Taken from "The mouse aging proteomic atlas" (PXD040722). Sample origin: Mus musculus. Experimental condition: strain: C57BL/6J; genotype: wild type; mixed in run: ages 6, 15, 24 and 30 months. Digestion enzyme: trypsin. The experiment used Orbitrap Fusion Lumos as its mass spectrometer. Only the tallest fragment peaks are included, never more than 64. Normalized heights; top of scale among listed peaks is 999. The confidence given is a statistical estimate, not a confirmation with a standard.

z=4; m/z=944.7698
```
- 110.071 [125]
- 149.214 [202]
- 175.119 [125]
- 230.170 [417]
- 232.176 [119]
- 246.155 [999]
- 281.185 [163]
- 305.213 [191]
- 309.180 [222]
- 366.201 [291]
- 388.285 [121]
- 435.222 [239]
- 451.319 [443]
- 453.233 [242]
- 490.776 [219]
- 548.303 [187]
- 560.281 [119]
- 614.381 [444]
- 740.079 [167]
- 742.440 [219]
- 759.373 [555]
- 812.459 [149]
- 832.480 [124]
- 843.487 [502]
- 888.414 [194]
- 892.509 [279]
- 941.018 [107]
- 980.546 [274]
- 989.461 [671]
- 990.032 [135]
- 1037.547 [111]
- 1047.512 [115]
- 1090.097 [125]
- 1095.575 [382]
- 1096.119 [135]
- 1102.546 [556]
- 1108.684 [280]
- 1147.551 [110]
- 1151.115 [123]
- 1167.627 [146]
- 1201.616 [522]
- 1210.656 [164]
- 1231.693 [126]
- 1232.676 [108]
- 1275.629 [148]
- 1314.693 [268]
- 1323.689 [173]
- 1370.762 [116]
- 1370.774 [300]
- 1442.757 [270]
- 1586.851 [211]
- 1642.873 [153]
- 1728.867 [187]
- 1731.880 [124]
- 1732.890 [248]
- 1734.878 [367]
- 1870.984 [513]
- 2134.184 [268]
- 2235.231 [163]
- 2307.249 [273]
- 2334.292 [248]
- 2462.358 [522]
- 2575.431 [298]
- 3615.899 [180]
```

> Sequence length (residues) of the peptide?
25 residues in total.

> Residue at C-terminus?
R, arginine.

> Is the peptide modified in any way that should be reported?
Yes, this peptide carries a TMTpro tag on the N-terminus, a TMTpro tag on K1 and a TMTpro tag on K9.

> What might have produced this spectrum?
1. (tmtpro)-K(tmtpro)ELEFDTDK(tmtpro)DTVQLVITEAQQADAR 99%

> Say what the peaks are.
175.119 → y(1)
246.155 → y(2)
560.281 → y(5)
759.373 → y(7)
888.414 → y(8)
989.461 → y(9)
1102.546 → y(10)
1201.616 → y(11)
1314.693 → y(12)
1442.757 → y(13)
1642.873 → y(15)
1108.684 → b(4)
1370.774 → b(6)
1586.851 → b(8)
2134.184 → b(10)
2235.231 → b(11)
2334.292 → b(12)
2462.358 → b(13)
1231.693 → b(13)^2
2575.431 → b(14)
305.213 → cleaved tag

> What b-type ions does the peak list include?
b4, b6, b8, b10, b11, b12, b13 and b14.

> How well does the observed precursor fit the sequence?
The calculated m/z comes out at 944.7688, for an error of +1.0 ppm.

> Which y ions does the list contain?
y1, y2, y5, y7, y8, y9, y10, y11, y12, y13 and y15.

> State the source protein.
Laminin subunit gamma-2 (Lamc2, Q61092), residues 1061 to 1085.